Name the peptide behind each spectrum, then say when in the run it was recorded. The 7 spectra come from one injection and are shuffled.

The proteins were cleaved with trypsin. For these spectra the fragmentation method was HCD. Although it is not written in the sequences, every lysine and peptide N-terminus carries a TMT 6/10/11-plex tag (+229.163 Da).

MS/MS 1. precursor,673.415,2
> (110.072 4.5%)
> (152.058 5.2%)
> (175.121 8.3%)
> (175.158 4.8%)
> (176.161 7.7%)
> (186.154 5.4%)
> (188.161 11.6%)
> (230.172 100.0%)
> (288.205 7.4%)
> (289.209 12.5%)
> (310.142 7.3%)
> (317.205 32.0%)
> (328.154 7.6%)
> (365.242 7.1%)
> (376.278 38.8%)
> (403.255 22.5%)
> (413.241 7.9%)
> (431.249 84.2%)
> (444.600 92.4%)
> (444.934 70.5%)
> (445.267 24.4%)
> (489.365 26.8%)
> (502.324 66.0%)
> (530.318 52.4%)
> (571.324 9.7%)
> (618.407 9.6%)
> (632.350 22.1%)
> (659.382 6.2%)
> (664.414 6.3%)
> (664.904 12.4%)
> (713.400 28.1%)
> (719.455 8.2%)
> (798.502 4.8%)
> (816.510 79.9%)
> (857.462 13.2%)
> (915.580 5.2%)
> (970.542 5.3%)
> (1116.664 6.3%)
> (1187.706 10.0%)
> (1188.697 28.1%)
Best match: SNVPTELK
Probability correct: 99%
Peak annotations:
> (110.072 4.5%) <n/a>
> (152.058 5.2%) <n/a>
> (175.121 8.3%) <n/a>
> (175.158 4.8%) <n/a>
> (176.161 7.7%) <n/a>
> (186.154 5.4%) <n/a>
> (188.161 11.6%) <n/a>
> (230.172 100.0%) <cleaved tag>
> (288.205 7.4%) <n/a>
> (289.209 12.5%) <a1>
> (310.142 7.3%) <internal PTE-H2O>
> (317.205 32.0%) <b1>
> (328.154 7.6%) <internal PTE>
> (365.242 7.1%) <n/a>
> (376.278 38.8%) <y1>
> (403.255 22.5%) <a2>
> (413.241 7.9%) <b2-H2O>
> (431.249 84.2%) <b2>
> (444.600 92.4%) <n/a>
> (444.934 70.5%) <n/a>
> (445.267 24.4%) <n/a>
> (489.365 26.8%) <y2>
> (502.324 66.0%) <a3>
> (530.318 52.4%) <b3>
> (571.324 9.7%) <n/a>
> (618.407 9.6%) <y3>
> (632.350 22.1%) <n/a>
> (659.382 6.2%) <n/a>
> (664.414 6.3%) <prec-H2O(2+)>
> (664.904 12.4%) <prec-NH3(2+)>
> (713.400 28.1%) <n/a>
> (719.455 8.2%) <y4>
> (798.502 4.8%) <y5-H2O>
> (816.510 79.9%) <y5>
> (857.462 13.2%) <b6>
> (915.580 5.2%) <y6>
> (970.542 5.3%) <b7>
> (1116.664 6.3%) <n/a>
> (1187.706 10.0%) <n/a>
> (1188.697 28.1%) <n/a>
Elution time: 29.0 minutes

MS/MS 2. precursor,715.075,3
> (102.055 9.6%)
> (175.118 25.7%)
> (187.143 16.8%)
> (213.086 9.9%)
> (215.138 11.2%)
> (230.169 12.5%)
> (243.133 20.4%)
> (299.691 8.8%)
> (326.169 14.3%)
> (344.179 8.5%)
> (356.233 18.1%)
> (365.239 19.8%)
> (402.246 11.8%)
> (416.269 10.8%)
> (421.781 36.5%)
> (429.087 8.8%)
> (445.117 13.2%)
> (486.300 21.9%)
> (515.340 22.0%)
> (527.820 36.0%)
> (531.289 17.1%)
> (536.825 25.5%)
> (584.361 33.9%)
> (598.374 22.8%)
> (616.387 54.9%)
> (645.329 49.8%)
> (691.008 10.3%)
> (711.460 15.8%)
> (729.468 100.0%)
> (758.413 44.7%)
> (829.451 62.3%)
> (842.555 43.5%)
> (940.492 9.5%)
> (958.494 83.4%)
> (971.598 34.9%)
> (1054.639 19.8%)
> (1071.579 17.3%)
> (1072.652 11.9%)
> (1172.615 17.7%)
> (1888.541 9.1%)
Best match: SVVTLLETLEALNEQVR
Probability correct: 90%
Peak annotations:
> (102.055 9.6%) <immonium E>
> (175.118 25.7%) <y1>
> (187.143 16.8%) <internal TL-CO>
> (213.086 9.9%) <n/a>
> (215.138 11.2%) <internal TL>
> (230.169 12.5%) <cleaved tag>
> (243.133 20.4%) <internal LE>
> (299.691 8.8%) <n/a>
> (326.169 14.3%) <internal LET-H2O>
> (344.179 8.5%) <internal LET>
> (356.233 18.1%) <n/a>
> (365.239 19.8%) <n/a>
> (402.246 11.8%) <y3>
> (416.269 10.8%) <b2>
> (421.781 36.5%) <n/a>
> (429.087 8.8%) <n/a>
> (445.117 13.2%) <n/a>
> (486.300 21.9%) <n/a>
> (515.340 22.0%) <b3>
> (527.820 36.0%) <n/a>
> (531.289 17.1%) <y4>
> (536.825 25.5%) <n/a>
> (584.361 33.9%) <n/a>
> (598.374 22.8%) <b4-H2O>
> (616.387 54.9%) <b4>
> (645.329 49.8%) <y5>
> (691.008 10.3%) <n/a>
> (711.460 15.8%) <b5-H2O>
> (729.468 100.0%) <b5>
> (758.413 44.7%) <y6>
> (829.451 62.3%) <y7>
> (842.555 43.5%) <b6>
> (940.492 9.5%) <y8-H2O>
> (958.494 83.4%) <y8>
> (971.598 34.9%) <b7>
> (1054.639 19.8%) <b8-H2O>
> (1071.579 17.3%) <y9>
> (1072.652 11.9%) <b8>
> (1172.615 17.7%) <y10>
> (1888.541 9.1%) <n/a>
Elution time: 49.7 minutes

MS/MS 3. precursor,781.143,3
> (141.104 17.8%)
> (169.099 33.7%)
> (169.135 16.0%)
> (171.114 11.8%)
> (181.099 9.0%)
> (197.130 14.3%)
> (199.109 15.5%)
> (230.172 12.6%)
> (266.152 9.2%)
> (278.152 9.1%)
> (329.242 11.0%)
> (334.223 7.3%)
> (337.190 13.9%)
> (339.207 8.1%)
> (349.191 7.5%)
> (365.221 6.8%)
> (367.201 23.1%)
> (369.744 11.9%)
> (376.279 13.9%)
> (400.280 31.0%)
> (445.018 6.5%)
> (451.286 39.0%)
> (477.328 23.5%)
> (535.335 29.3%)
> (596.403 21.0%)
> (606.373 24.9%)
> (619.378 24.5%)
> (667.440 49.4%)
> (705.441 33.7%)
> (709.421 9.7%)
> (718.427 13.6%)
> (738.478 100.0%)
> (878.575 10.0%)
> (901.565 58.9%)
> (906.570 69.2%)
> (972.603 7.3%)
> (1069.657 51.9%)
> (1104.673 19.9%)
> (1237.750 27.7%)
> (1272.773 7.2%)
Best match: VAPVAAPAPTPAPAPVVETK
Probability correct: 99%
Peak annotations:
> (141.104 17.8%) <internal AP-CO>
> (169.099 33.7%) <internal AP>
> (169.135 16.0%) <internal PV-CO>
> (171.114 11.8%) <internal VA>
> (181.099 9.0%) <internal PT-H2O>
> (197.130 14.3%) <internal PV>
> (199.109 15.5%) <internal PT>
> (230.172 12.6%) <cleaved tag>
> (266.152 9.2%) <internal PAP>
> (278.152 9.1%) <n/a>
> (329.242 11.0%) <b1>
> (334.223 7.3%) <n/a>
> (337.190 13.9%) <internal APAP>
> (339.207 8.1%) <internal APVA>
> (349.191 7.5%) <n/a>
> (365.221 6.8%) <internal PAPV>
> (367.201 23.1%) <internal PAPT>
> (369.744 11.9%) <n/a>
> (376.279 13.9%) <y1>
> (400.280 31.0%) <b2>
> (445.018 6.5%) <n/a>
> (451.286 39.0%) <y6(2+)>
> (477.328 23.5%) <y2>
> (535.335 29.3%) <y8(2+)>
> (596.403 21.0%) <b4>
> (606.373 24.9%) <y3>
> (619.378 24.5%) <y10(2+)>
> (667.440 49.4%) <b5>
> (705.441 33.7%) <y4>
> (709.421 9.7%) <y12-H2O(2+)>
> (718.427 13.6%) <y12(2+)>
> (738.478 100.0%) <b6>
> (878.575 10.0%) <a8>
> (901.565 58.9%) <y6>
> (906.570 69.2%) <b8>
> (972.603 7.3%) <y7>
> (1069.657 51.9%) <y8>
> (1104.673 19.9%) <b10>
> (1237.750 27.7%) <y10>
> (1272.773 7.2%) <b12>
Elution time: 32.7 minutes

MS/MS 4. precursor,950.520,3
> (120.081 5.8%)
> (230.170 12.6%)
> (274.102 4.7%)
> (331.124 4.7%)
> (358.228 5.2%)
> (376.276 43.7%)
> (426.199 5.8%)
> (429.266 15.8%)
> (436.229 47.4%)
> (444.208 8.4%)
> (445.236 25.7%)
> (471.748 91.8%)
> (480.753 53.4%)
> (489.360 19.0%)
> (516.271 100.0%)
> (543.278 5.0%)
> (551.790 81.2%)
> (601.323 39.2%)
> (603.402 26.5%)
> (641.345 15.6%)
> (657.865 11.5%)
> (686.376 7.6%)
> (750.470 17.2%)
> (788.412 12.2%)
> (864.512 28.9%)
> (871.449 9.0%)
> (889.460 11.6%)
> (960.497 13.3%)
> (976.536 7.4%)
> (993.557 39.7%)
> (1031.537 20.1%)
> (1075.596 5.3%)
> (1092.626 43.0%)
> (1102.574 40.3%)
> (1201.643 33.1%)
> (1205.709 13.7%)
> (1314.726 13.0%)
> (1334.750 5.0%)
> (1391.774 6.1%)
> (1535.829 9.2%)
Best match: QAPDFTAAAVLGSGEIVENFNLK
Probability correct: 90%
Peak annotations:
> (120.081 5.8%) <immonium F>
> (230.170 12.6%) <cleaved tag>
> (274.102 4.7%) <internal SGE>
> (331.124 4.7%) <internal GSGE>
> (358.228 5.2%) <b1>
> (376.276 43.7%) <y1>
> (426.199 5.8%) <n/a>
> (429.266 15.8%) <b2>
> (436.229 47.4%) <n/a>
> (444.208 8.4%) <n/a>
> (445.236 25.7%) <n/a>
> (471.748 91.8%) <n/a>
> (480.753 53.4%) <n/a>
> (489.360 19.0%) <y2>
> (516.271 100.0%) <n/a>
> (543.278 5.0%) <n/a>
> (551.790 81.2%) <n/a>
> (601.323 39.2%) <n/a>
> (603.402 26.5%) <y3>
> (641.345 15.6%) <b4>
> (657.865 11.5%) <n/a>
> (686.376 7.6%) <n/a>
> (750.470 17.2%) <y4>
> (788.412 12.2%) <b5>
> (864.512 28.9%) <y5>
> (871.449 9.0%) <b6-H2O>
> (889.460 11.6%) <b6>
> (960.497 13.3%) <b7>
> (976.536 7.4%) <y6-NH3>
> (993.557 39.7%) <y6>
> (1031.537 20.1%) <b8>
> (1075.596 5.3%) <y7-NH3>
> (1092.626 43.0%) <y7>
> (1102.574 40.3%) <b9>
> (1201.643 33.1%) <b10>
> (1205.709 13.7%) <y8>
> (1314.726 13.0%) <b11>
> (1334.750 5.0%) <y9>
> (1391.774 6.1%) <y10>
> (1535.829 9.2%) <y12>
Elution time: 44.3 minutes

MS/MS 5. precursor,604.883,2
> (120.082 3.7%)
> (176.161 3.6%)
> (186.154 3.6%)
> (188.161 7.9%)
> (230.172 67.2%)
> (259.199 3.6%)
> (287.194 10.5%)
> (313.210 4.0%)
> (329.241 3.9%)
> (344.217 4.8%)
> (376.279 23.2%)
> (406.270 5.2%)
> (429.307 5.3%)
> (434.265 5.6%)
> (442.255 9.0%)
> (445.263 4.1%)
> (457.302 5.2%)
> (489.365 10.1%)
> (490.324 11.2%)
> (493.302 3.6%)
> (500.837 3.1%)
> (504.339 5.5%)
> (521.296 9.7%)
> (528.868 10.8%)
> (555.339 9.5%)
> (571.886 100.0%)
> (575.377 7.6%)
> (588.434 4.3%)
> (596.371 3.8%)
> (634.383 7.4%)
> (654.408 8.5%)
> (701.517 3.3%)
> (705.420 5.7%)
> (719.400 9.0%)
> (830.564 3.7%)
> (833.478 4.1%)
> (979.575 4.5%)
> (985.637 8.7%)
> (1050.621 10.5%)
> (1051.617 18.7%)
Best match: GFSLAQK
Probability correct: 99%
Peak annotations:
> (120.082 3.7%) <immonium F>
> (176.161 3.6%) <n/a>
> (186.154 3.6%) <n/a>
> (188.161 7.9%) <n/a>
> (230.172 67.2%) <cleaved tag>
> (259.199 3.6%) <a1>
> (287.194 10.5%) <b1>
> (313.210 4.0%) <n/a>
> (329.241 3.9%) <n/a>
> (344.217 4.8%) <n/a>
> (376.279 23.2%) <y1>
> (406.270 5.2%) <a2>
> (429.307 5.3%) <n/a>
> (434.265 5.6%) <b2>
> (442.255 9.0%) <n/a>
> (445.263 4.1%) <n/a>
> (457.302 5.2%) <n/a>
> (489.365 10.1%) <n/a>
> (490.324 11.2%) <n/a>
> (493.302 3.6%) <a3>
> (500.837 3.1%) <n/a>
> (504.339 5.5%) <y2>
> (521.296 9.7%) <b3>
> (528.868 10.8%) <n/a>
> (555.339 9.5%) <n/a>
> (571.886 100.0%) <n/a>
> (575.377 7.6%) <y3>
> (588.434 4.3%) <n/a>
> (596.371 3.8%) <prec-NH3(2+)>
> (634.383 7.4%) <b4>
> (654.408 8.5%) <n/a>
> (701.517 3.3%) <n/a>
> (705.420 5.7%) <b5>
> (719.400 9.0%) <n/a>
> (830.564 3.7%) <n/a>
> (833.478 4.1%) <b6>
> (979.575 4.5%) <n/a>
> (985.637 8.7%) <n/a>
> (1050.621 10.5%) <n/a>
> (1051.617 18.7%) <n/a>
Elution time: 32.0 minutes

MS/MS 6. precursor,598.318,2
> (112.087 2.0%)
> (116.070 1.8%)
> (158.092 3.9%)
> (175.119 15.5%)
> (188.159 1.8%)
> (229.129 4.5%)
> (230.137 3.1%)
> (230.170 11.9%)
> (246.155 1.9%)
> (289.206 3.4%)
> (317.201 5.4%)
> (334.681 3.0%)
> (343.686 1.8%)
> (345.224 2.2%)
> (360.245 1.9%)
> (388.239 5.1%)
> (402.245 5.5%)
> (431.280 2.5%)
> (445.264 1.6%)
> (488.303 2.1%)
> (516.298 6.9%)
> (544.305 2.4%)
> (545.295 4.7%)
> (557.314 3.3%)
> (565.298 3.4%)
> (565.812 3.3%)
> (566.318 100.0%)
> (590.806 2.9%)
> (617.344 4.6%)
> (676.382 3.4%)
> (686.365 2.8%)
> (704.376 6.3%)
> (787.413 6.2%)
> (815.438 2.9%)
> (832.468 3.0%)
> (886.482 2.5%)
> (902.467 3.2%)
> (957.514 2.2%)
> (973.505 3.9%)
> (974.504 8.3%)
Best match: SAQTSM(ox)VAR
Probability correct: 90%
Peak annotations:
> (112.087 2.0%) <immonium R-NH3>
> (116.070 1.8%) <n/a>
> (158.092 3.9%) <y1-NH3>
> (175.119 15.5%) <y1>
> (188.159 1.8%) <n/a>
> (229.129 4.5%) <y2-NH3>
> (230.137 3.1%) <n/a>
> (230.170 11.9%) <cleaved tag>
> (246.155 1.9%) <y2>
> (289.206 3.4%) <a1>
> (317.201 5.4%) <b1>
> (334.681 3.0%) <n/a>
> (343.686 1.8%) <n/a>
> (345.224 2.2%) <y3>
> (360.245 1.9%) <a2>
> (388.239 5.1%) <b2>
> (402.245 5.5%) <n/a>
> (431.280 2.5%) <n/a>
> (445.264 1.6%) <n/a>
> (488.303 2.1%) <a3>
> (516.298 6.9%) <b3>
> (544.305 2.4%) <n/a>
> (545.295 4.7%) <n/a>
> (557.314 3.3%) <n/a>
> (565.298 3.4%) <n/a>
> (565.812 3.3%) <n/a>
> (566.318 100.0%) <prec-CH4SO(2+)>
> (590.806 2.9%) <n/a>
> (617.344 4.6%) <b4>
> (676.382 3.4%) <a5>
> (686.365 2.8%) <b5-H2O>
> (704.376 6.3%) <b5>
> (787.413 6.2%) <b6-CH4SO>
> (815.438 2.9%) <y8-CH4SO>
> (832.468 3.0%) <n/a>
> (886.482 2.5%) <b7-CH4SO>
> (902.467 3.2%) <n/a>
> (957.514 2.2%) <b8-CH4SO>
> (973.505 3.9%) <n/a>
> (974.504 8.3%) <n/a>
Elution time: 20.2 minutes

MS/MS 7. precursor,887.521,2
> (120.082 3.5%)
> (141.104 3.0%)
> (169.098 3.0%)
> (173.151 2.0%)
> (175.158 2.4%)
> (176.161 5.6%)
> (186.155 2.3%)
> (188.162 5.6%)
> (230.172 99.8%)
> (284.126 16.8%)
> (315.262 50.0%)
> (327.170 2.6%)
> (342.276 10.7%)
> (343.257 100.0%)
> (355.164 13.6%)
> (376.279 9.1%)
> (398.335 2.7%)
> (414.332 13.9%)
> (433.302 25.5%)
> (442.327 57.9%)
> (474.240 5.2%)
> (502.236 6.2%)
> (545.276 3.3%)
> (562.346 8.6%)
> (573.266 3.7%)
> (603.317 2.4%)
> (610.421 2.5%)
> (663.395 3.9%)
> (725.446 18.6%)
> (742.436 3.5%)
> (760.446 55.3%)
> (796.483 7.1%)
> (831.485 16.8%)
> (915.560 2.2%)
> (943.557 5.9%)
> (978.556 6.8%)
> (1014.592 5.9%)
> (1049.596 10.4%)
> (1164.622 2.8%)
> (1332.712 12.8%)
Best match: IVPADAFAPTEGK
Probability correct: 99%
Peak annotations:
> (120.082 3.5%) <immonium F>
> (141.104 3.0%) <internal PA-CO>
> (169.098 3.0%) <internal PA>
> (173.151 2.0%) <n/a>
> (175.158 2.4%) <n/a>
> (176.161 5.6%) <n/a>
> (186.155 2.3%) <n/a>
> (188.162 5.6%) <n/a>
> (230.172 99.8%) <cleaved tag>
> (284.126 16.8%) <internal PAD>
> (315.262 50.0%) <a1>
> (327.170 2.6%) <n/a>
> (342.276 10.7%) <n/a>
> (343.257 100.0%) <b1>
> (355.164 13.6%) <internal PADA>
> (376.279 9.1%) <y1>
> (398.335 2.7%) <n/a>
> (414.332 13.9%) <a2>
> (433.302 25.5%) <y2>
> (442.327 57.9%) <b2>
> (474.240 5.2%) <n/a>
> (502.236 6.2%) <internal PADAF>
> (545.276 3.3%) <n/a>
> (562.346 8.6%) <y3>
> (573.266 3.7%) <n/a>
> (603.317 2.4%) <n/a>
> (610.421 2.5%) <b4>
> (663.395 3.9%) <y4>
> (725.446 18.6%) <b5>
> (742.436 3.5%) <y5-H2O>
> (760.446 55.3%) <y5>
> (796.483 7.1%) <b6>
> (831.485 16.8%) <y6>
> (915.560 2.2%) <a7>
> (943.557 5.9%) <b7>
> (978.556 6.8%) <y7>
> (1014.592 5.9%) <b8>
> (1049.596 10.4%) <y8>
> (1164.622 2.8%) <y9>
> (1332.712 12.8%) <y11>
Elution time: 36.2 minutes